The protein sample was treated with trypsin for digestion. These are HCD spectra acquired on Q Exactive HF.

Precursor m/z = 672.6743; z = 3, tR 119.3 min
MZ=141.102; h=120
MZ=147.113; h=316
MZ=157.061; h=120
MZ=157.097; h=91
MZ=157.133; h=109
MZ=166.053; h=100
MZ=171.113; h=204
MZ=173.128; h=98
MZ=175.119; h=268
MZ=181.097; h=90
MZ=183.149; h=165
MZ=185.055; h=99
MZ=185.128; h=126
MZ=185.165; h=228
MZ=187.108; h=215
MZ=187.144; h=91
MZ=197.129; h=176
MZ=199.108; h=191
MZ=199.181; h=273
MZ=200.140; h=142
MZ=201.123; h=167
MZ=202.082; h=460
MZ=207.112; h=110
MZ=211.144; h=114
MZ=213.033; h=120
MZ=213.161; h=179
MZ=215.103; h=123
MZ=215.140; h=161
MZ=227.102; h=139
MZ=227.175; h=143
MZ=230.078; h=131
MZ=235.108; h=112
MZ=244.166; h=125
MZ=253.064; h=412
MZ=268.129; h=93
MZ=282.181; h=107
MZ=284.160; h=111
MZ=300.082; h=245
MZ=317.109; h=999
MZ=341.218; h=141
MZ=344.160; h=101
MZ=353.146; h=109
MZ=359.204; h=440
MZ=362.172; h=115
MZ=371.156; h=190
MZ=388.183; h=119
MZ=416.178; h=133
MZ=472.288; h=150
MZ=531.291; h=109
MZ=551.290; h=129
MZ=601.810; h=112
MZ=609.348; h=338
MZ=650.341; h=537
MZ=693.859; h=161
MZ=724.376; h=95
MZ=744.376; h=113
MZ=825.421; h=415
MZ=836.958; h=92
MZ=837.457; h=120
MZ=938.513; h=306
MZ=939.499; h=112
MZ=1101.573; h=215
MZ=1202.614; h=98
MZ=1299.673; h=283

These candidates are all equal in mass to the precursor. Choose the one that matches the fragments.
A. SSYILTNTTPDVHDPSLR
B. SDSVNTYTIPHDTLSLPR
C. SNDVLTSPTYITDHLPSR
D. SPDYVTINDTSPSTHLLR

Result: C, SNDVLTSPTYITDHLPSR. Ion types: b and y; matched: 3 for A, 3 for B, 18 for C and 1 for D.

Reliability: 0.99
Annotation: 171.113: int. PT-28, 175.119: y1, 181.097: int. PT-18, 183.149: int. LP-28, 185.055: b2-17, 185.165: int. VL-28, 187.108: int. DV-28, 187.144: int. LT-28, 197.129: int. LT-18, 199.108: int. PT, 202.082: b2, 211.144: int. LP, 213.161: int. VL, 215.103: int. DV, 215.140: int. LT, 230.078: int. ND, 300.082: b3-17, 317.109: b3, 344.160: int. PTY-18, 359.204: y3, 362.172: int. PTY, 388.183: a4, 416.178: b4, 472.288: y4, 551.290: y9^2, 601.810: y10^2, 609.348: y5, 650.341: y11^2, 693.859: y12^2, 724.376: y6, 744.376: y13^2, 825.421: y7, 938.513: y8, 1101.573: y9, 1202.614: y10, 1299.673: y11